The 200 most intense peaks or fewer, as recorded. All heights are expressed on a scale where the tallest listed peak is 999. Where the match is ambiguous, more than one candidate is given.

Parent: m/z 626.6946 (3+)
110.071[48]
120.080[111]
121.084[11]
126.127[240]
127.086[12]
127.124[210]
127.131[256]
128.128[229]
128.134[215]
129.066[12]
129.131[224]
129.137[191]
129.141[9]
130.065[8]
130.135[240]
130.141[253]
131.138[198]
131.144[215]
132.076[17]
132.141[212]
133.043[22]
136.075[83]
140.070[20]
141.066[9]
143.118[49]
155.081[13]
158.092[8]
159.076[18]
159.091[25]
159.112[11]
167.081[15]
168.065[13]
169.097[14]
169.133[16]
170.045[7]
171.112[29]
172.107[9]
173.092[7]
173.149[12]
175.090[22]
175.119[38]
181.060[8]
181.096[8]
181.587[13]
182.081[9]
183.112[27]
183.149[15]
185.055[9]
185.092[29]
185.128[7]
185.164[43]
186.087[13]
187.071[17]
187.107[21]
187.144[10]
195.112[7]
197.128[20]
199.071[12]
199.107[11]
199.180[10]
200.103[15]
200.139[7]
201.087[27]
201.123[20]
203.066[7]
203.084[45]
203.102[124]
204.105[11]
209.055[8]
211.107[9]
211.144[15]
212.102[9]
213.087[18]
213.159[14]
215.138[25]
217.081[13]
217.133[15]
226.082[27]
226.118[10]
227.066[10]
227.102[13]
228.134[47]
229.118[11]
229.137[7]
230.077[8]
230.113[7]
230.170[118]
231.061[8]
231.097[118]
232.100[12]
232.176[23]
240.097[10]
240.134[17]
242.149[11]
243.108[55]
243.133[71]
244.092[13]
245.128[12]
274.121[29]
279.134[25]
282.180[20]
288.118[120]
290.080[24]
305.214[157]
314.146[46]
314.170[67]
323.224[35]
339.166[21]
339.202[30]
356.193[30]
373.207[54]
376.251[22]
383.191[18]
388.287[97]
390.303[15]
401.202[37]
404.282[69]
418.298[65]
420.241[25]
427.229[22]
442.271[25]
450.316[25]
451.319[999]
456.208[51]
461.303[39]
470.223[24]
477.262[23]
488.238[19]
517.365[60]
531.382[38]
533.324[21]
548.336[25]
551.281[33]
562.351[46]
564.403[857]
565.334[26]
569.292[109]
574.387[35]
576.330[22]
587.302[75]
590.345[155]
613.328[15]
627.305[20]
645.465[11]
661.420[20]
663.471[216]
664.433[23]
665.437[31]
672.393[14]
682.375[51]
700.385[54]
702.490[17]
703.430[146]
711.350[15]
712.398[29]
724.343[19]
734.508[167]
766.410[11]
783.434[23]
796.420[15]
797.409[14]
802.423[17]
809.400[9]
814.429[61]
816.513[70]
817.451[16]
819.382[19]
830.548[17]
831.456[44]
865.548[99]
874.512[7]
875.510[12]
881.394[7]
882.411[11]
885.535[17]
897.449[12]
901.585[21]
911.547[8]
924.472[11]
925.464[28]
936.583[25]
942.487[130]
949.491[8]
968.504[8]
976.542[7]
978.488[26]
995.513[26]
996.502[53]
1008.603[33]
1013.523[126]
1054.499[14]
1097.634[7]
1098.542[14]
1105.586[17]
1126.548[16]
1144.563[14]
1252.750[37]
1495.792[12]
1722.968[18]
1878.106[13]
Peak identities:
| m/z | ion |
|---|---|
| 451.319 | y1 |
| 564.403 | y2 |
| 663.471 | y3 |
| 734.508 | y4 |
| 865.548 | y5 |
| 936.583 | y6 |
| 231.097 | b2 |
| 288.118 | b3 |
| 401.202 | b4 |
| 488.238 | b5 |
| 587.302 | b6 |
| 700.385 | b7 |
| 814.429 | b8 |
| 942.487 | b9 |
| 1013.523 | b10 |
| 1144.563 | b11 |
| 645.465 | y3-H2O |
| 213.087 | b2-H2O |
| 383.191 | b4-H2O |
| 470.223 | b5-H2O |
| 569.292 | b6-H2O |
| 682.375 | b7-H2O |
| 796.420 | b8-H2O |
| 797.409 | b8-NH3 |
| 924.472 | b9-H2O |
| 925.464 | b9-NH3 |
| 995.513 | b10-H2O |
| 996.502 | b10-NH3 |
| 1126.548 | b11-H2O |
| 203.102 | a2 |
| 373.207 | a4 |
| 672.393 | a7 |
| 143.118 | int GL-CO |
| 159.076 | int EG-CO |
| 159.112 | int SV-CO |
| 169.097 | int SV-H2O |
| 171.112 | int GL |
| 172.107 | int QA-CO |
| 175.090 | int AM-CO |
| 183.112 | int LS-H2O |
| 185.164 | int VL-CO |
| 187.071 | int EG |
| 187.107 | int SV |
| 200.103 | int QA |
| 200.139 | int LN-CO |
| 201.123 | int LS |
| 203.084 | int AM |
| 213.159 | int VL |
| 228.134 | int LN |
| 243.108 | int NQ |
| 274.121 | int AMA |
| 314.146 | int NQA |
| 356.193 | int LNQ |
| 427.229 | int LNQA |
| 305.214 | intact tag |
| 126.127 | reporter |
| 127.124 | reporter |
| 127.131 | reporter |
| 128.128 | reporter |
| 128.134 | reporter |
| 129.131 | reporter |
| 129.137 | reporter |
| 129.141 | reporter |
| 130.135 | reporter |
| 130.141 | reporter |
| 131.138 | reporter |
| 131.144 | reporter |
| 132.141 | reporter |
| 204.105 | a2 M+1 |
| 229.137 | int LN M+1 |
| 232.100 | b2 M+1 |
Matches:
* TEGLSVLNQAMAVIK[TMTpro] [very high]
Mods: a TMTpro tag on K15
Molecular formula: C76[13C]7H145N19[15N]2O25S
Precursor mass error: +0.2 ppm
Bonds covered: 13 of 14
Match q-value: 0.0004
Species: Mus musculus
Observed mass: 1877.062 Da
Stretches of unproven order: T1-E2

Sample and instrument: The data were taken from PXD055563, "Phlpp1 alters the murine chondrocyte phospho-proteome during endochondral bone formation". Species of origin: Mus musculus. Experimental condition: material: chondrocytes; extract: total protein (unenriched); fraction: 10. The peptides result from digestion with trypsin. Note that the instrument was Orbitrap Fusion Lumos.